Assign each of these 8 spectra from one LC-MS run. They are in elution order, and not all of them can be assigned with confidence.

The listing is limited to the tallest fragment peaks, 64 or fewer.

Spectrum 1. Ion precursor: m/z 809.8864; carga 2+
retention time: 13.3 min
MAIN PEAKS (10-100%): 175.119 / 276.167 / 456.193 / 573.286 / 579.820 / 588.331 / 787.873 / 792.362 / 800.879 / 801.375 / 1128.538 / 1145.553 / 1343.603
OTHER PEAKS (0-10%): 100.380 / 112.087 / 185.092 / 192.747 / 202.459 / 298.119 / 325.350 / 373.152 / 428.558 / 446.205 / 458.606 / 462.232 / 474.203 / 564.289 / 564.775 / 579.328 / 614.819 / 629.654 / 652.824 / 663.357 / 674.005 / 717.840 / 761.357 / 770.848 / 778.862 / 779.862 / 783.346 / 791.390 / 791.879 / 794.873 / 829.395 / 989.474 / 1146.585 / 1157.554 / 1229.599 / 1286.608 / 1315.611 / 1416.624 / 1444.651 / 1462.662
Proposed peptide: PSMGTPTTGGNRGETR
Confidence: strong
Next best: nothing close
Ion assignments: 112.087: R-NH3 immonium, 175.119: y1, 185.092: b2, 276.167: y2, 298.119: b3-H2O, 373.152: b4, 446.205: a5, 456.193: b5-H2O, 462.232: y4, 474.203: b5, 564.775: y11-NH3^2, 573.286: y11^2, 717.840: y14^2, 761.357: y15^2, 800.879: precursor-H2O^2, 801.375: precursor-NH3^2, 829.395: y8-NH3, 1128.538: y11-NH3, 1229.599: y12-NH3, 1286.608: y13-NH3, 1315.611: a14, 1343.603: b14, 1444.651: b15

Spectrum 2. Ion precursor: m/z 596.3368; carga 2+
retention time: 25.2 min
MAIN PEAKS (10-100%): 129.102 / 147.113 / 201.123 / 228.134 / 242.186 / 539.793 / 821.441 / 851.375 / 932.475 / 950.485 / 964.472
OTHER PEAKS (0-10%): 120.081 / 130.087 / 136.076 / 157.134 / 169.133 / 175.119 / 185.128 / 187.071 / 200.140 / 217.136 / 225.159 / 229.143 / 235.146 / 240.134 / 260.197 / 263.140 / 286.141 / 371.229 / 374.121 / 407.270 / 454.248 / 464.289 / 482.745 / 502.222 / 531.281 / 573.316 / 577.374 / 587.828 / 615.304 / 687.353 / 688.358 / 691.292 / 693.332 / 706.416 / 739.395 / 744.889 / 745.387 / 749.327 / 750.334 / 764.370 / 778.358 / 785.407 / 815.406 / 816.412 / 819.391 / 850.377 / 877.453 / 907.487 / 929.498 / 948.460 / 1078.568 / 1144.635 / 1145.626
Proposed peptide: LKEDEIGFIK
Confidence: very strong
Next best: nothing close
Ion assignments: 120.081: F immonium, 129.102: y1-H2O, 130.087: y1-NH3, 147.113: y1, 225.159: b2-NH3, 242.186: b2, 260.197: y2, 371.229: b3, 374.121: EDE internal, 407.270: y3, 464.289: y4, 531.281: y9-NH3^2, 539.793: y9^2, 577.374: y5, 587.828: precursor-NH3^2, 615.304: b5, 706.416: y6, 785.407: b7, 821.441: y7, 932.475: b8, 950.485: y8, 1078.568: y9

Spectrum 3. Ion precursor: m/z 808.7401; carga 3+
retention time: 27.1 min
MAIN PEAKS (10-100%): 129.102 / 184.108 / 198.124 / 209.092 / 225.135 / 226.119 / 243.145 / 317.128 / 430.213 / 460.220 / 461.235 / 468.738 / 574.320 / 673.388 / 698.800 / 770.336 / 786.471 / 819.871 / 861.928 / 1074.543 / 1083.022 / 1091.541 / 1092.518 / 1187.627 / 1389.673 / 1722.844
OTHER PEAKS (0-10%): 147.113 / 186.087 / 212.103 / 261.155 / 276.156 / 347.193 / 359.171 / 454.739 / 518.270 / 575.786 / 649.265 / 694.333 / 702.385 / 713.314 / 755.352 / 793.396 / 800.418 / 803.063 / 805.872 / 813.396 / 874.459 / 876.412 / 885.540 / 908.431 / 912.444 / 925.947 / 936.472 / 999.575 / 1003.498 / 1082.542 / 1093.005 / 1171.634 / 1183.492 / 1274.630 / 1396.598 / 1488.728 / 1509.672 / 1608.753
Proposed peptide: NKPNFTPHVDCGDNVIVINAEK
Confidence: strong
Next best: nothing close
Ion assignments: 129.102: y1-H2O, 147.113: y1, 184.108: PN-CO internal, 186.087: NA internal, 212.103: PN internal, 225.135: b2-H2O, 226.119: b2-NH3, 243.145: b2, 276.156: y2, 347.193: y3, 359.171: PNF internal, 460.220: b8-NH3^2, 461.235: y4, 468.738: b8^2, 518.270: b9^2, 574.320: y5, 575.786: b10^2, 673.388: y6, 694.333: PNFTPH internal, 713.314: b13^2, 770.336: b14^2, 786.471: y7, 803.063: precursor-NH3^3, 813.396: y15^2, 819.871: b15^2, 861.928: y16^2, 876.412: b16^2, 885.540: y8, 912.444: y17^2, 925.947: b17^2, 936.472: b8, 999.575: y9, 1083.022: y20-NH3^2, 1091.541: y20^2, 1171.634: y11, 1274.630: y12, 1389.673: y13, 1488.728: y14, 1722.844: y16

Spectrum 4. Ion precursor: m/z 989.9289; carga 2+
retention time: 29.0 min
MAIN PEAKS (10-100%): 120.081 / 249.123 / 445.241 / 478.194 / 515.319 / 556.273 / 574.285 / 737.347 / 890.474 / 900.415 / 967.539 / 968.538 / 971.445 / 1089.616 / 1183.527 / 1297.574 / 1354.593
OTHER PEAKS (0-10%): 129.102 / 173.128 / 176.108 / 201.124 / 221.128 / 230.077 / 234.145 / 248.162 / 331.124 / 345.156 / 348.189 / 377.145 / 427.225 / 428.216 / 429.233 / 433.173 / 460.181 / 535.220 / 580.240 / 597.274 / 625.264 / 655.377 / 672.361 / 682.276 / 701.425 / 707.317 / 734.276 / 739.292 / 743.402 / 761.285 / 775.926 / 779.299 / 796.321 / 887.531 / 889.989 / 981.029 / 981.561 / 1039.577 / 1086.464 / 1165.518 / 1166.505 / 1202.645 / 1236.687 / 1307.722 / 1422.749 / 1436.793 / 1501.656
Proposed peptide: FTNDFGNPDAYYEPNSK
Confidence: very strong
Next best: nothing close
Ion assignments: 120.081: F immonium, 129.102: y1-H2O, 221.128: a2, 230.077: ND internal, 234.145: y2, 249.123: b2, 331.124: TND internal, 345.156: b3-H2O, 348.189: y3, 377.145: NDF internal, 427.225: y4-H2O, 428.216: y4-NH3, 445.241: y4, 460.181: b4-H2O, 478.194: b4, 556.273: y5-H2O, 574.285: y5, 625.264: b5, 682.276: b6, 737.347: y6, 739.292: PDAYYE internal, 779.299: b7-NH3, 796.321: b7, 900.415: y7, 971.445: y8, 1086.464: y9, 1165.518: y10-H2O, 1166.505: y10-NH3, 1183.527: y10, 1297.574: y11, 1354.593: y12, 1501.656: y13

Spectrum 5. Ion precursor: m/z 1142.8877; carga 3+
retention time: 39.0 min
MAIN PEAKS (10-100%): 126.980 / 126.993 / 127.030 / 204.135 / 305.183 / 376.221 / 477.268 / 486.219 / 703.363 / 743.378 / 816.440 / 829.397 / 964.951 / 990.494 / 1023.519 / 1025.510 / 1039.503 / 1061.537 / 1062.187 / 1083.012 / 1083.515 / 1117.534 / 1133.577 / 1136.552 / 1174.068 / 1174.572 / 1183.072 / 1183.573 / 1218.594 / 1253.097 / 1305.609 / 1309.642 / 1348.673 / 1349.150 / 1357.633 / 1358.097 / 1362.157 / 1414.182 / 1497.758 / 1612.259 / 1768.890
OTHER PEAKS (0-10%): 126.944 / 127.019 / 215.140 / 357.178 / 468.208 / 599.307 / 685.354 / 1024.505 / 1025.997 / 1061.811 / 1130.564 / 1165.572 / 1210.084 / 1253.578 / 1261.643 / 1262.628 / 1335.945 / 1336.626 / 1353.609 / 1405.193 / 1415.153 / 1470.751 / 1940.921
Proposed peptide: EIDQIISNAIREDVGDGDHSSLAC[+71.0371]IPETATGK via the M+1 peak
Confidence: strong
Next best: nothing close
Ion assignments: 204.135: y2, 215.140: a2, 305.183: y3, 357.178: IDQ internal, 376.221: y4, 468.208: b4-H2O, 477.268: y5, 486.219: b4, 599.307: b5, 685.354: y7-H2O, 703.363: y7, 743.378: y14^2, 816.440: y8, 829.397: y16^2, 964.951: y19^2, 990.494: y9, 1039.503: b19^2, 1061.537: y10, 1083.012: b20^2, 1083.515: b20^2 isotope, 1117.534: b21-H2O^2, 1136.552: precursor-H2O^3, 1174.068: b22-H2O^2, 1174.572: b22-NH3^2, 1183.072: b22^2, 1183.573: b22^2 isotope, 1210.084: b23-NH3^2, 1218.594: b23^2, 1261.643: y12, 1305.609: b24^2, 1348.673: y13, 1357.633: y26^2, 1362.157: b25^2, 1405.193: y27-H2O^2, 1414.182: y27^2, 1497.758: b13, 1768.890: b16, 1940.921: b18

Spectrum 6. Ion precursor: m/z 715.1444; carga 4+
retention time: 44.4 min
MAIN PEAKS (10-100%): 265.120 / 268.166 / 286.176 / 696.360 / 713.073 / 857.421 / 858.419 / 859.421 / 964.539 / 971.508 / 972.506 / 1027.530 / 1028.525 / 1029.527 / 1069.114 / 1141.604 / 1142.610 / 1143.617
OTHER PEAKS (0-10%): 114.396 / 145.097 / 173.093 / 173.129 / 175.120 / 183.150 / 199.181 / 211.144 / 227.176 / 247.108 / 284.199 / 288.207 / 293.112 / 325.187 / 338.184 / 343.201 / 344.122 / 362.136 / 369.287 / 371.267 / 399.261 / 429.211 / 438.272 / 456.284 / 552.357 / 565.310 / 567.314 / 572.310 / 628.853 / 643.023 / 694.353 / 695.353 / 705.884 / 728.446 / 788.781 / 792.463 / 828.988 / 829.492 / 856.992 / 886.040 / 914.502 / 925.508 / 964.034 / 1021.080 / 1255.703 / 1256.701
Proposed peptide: EYSIGGIPIVDEEGKLIGIVTNRDLR via the M+1 peak
Confidence: strong
Next best: nothing close
Ion assignments: 175.120: y1, 265.120: a2, 288.207: y2, 293.112: b2, 362.136: b3-H2O, 643.023: y17^3, 713.073: y19^3, 788.781: y22^3, 792.463: y14^2, 856.992: y15^2, 914.502: y16^2, 964.034: y17^2, 964.539: y17^2 isotope, 1069.114: y19^2

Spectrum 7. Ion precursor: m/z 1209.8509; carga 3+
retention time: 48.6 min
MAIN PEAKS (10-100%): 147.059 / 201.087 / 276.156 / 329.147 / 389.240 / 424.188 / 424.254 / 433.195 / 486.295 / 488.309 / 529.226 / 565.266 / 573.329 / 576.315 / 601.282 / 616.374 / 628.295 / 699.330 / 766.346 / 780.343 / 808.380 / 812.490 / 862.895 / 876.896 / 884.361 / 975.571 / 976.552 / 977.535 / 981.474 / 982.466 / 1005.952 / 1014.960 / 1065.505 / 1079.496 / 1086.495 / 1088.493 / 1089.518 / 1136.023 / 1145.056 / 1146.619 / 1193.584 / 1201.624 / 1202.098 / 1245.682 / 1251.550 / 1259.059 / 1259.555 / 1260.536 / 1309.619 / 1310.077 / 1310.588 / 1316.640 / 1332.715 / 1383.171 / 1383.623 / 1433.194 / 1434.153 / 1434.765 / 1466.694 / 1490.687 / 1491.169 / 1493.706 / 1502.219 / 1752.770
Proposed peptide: ETNC[+71.0371]EDVFTPEDFSEEQTMMKEAVAEFN[+0.9840]ER
Confidence: weak
Next best: nothing close
Ion assignments: 766.346: y6, 1065.505: y9, 1193.584: y10, 1259.555: y21^2, 1310.077: y22^2, 1310.588: y22^2 isotope, 1383.623: y23^2, 1490.687: y25^2

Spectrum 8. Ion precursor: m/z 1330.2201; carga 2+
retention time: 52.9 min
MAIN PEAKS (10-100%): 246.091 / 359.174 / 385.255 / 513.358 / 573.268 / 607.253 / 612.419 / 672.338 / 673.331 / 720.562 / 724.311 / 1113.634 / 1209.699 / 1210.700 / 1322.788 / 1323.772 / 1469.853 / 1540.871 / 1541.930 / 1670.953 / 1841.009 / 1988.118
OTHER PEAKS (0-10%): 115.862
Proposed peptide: GGMIVDVFGIEAFLPGSQIDVKPIR via the M+1 peak
Confidence: moderate
Next best: nothing close
Ion assignments: 246.091: b3, 359.174: b4, 385.255: y3, 513.358: y4, 573.268: b6, 612.419: y5, 672.338: b7, 1209.699: y11, 1210.700: y11 isotope, 1322.788: y12, 1469.853: y13, 1540.871: y14

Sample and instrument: Species in the dataset: Cellulophaga lytica and Pseudosulfitobacter pseudonitzschiae. Recorded for this sample: material: cells from agar colonies; medium: RMAR agar (1.2% agar). Enzymatic digestion was performed using trypsin. The peptide ions were fragmented by HCD; the mass spectrometer was Orbitrap Exploris 480.